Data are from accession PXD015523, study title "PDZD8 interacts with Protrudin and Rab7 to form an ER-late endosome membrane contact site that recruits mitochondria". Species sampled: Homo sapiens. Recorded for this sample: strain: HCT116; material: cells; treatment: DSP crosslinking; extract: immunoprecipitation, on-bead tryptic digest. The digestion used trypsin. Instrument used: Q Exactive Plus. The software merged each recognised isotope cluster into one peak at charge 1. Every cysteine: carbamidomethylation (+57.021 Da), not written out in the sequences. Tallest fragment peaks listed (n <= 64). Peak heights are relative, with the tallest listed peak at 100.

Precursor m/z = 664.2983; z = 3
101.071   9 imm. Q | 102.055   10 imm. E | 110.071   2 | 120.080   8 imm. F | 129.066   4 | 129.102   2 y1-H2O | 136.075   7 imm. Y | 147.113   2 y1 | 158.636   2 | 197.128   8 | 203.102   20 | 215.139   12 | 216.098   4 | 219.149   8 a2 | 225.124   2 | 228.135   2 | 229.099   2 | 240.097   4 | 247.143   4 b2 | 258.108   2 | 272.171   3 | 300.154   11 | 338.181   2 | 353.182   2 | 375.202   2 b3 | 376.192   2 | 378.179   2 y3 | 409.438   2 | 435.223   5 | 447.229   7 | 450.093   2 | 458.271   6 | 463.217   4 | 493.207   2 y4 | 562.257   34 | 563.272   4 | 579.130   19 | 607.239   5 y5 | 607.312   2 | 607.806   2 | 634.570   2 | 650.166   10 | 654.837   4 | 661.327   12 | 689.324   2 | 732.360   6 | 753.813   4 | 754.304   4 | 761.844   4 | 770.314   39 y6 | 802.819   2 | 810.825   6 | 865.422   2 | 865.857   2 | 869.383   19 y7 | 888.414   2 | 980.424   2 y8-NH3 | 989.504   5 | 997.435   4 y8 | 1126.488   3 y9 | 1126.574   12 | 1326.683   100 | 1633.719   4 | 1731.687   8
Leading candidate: VFQSSTSQEQVYNDCAK [confident, 99%]
Modifications: only the fixed ones
Molecular formula: C83H127N23O32S
Monoisotopic mass: 1989.8738 Da
Mass error: -0.4 ppm
Share of listed intensity explained: 26%
Backbone bonds with an ion: 10 of 16
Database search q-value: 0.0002
From protein: Kinesin-1 heavy chain (KIF5B, P33176)
Protein positions: 51-67
Stretches of unproven order: V1-F2, S4-Q8, C15-A16